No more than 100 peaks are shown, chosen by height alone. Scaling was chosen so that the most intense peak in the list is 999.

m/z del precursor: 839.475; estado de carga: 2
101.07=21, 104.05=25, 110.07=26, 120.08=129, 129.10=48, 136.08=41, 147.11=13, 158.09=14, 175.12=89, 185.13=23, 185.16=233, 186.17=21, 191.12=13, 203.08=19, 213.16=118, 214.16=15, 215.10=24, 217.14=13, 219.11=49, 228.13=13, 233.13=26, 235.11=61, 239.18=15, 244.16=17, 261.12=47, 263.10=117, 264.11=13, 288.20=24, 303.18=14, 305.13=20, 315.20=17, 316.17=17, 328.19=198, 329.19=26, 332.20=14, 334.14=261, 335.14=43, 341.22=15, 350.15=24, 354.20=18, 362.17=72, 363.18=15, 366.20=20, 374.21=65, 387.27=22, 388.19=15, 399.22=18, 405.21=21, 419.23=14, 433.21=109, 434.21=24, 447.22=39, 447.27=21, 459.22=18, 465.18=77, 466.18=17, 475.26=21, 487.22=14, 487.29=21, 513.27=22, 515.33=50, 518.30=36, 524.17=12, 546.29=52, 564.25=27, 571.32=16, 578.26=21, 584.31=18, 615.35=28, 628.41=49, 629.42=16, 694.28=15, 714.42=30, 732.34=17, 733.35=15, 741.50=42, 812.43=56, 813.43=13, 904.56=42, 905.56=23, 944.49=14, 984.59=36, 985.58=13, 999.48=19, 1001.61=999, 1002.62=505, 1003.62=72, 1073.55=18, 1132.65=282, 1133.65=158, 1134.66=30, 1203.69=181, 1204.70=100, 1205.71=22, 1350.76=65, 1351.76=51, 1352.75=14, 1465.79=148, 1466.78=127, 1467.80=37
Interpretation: IVDFAMPYLIQVLR (0.99)
PTMs: none | Chemical formula: C80H128N18O19S | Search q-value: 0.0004 | From protein: Clathrin heavy chain (Chc, P29742) | Protein positions: 1592-1605 | Neutral mass: 1676.935 Da | Residues the ladder does not order: I1-V2
Fragment matches: 175.12: y1, 288.20: y2, 387.27: y3, 515.33: y4, 628.41: y5, 741.50: y6, 904.56: y7, 1001.61: y8, 1132.65: y9, 1203.69: y10, 1350.76: y11, 1465.79: y12, 213.16: b2, 328.19: b3, 475.26: b4, 546.29: b5, 158.09: y1-NH3, 984.59: y8-NH3, 185.16: a2, 518.30: a5, 191.12: internal FA-CO, 203.08: internal AM, 215.10: internal VD, 219.11: internal FA, 228.13: internal QV, 233.13: internal PY-CO, 235.11: internal DF-CO, 261.12: internal PY, 263.10: internal DF, 334.14: internal DFA, 341.22: internal IQV, 350.15: internal FAM, 362.17: internal VDF, 374.21: internal PYL, 433.21: internal VDFA, 465.18: internal DFAM, 487.29: internal PYLI, 615.35: internal PYLIQ, 714.42: internal PYLIQV, 101.07: immonium Q, 104.05: immonium M, 120.08: immonium F, 136.08: immonium Y, 186.17: a2 M+1, 214.16: b2 M+1, 264.11: internal DF M+1, 329.19: b3 M+1, 335.14: internal DFA M+1, 363.18: internal VDF M+1, 434.21: internal VDFA M+1, 466.18: internal DFAM M+1, 629.42: y5 M+1, 905.56: y7 M+1, 1002.62: y8 M+1, 1003.62: y8 M+2, 1133.65: y9 M+1, 1134.66: y9 M+2, 1204.70: y10 M+1, 1351.76: y11 M+1, 1352.75: y11 M+2, 1466.78: y12 M+1, 1467.80: y12 M+2

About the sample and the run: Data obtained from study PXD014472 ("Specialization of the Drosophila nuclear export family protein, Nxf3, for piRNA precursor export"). Source organism: Drosophila melanogaster. Conditions of this sample: strain: w1118; material: ovary; genotype: wild type (control); time: 3-5 days old; treatment: Nxf3 immunoprecipitation; extract: anti-Nxf3 immunoprecipitate, on-bead trypsin digest. Peptides were generated by digestion with trypsin. Mass spectrometer: Q Exactive HF. Fragmentation method: HCD.